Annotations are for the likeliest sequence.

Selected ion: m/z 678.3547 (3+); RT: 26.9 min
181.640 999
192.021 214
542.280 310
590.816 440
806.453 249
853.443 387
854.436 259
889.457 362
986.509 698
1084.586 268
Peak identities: 542.280 is y_10^2, 590.816 is y_11^2, 853.443 is b_9, 889.457 is y_8, 986.509 is y_9
Putative peptide: APTAAELQAPPPPPSSTK(+58.01)SK - 0.30

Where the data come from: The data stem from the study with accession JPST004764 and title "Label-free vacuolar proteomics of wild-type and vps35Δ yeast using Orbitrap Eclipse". The biological source of the sample is Saccharomyces cerevisiae. Sample details: strain: BY4741; material: isolated vacuoles; genotype: vps35 deletion; time: stationary phase. The protease used was trypsin. Fragmentation: HCD; instrument: Orbitrap Eclipse.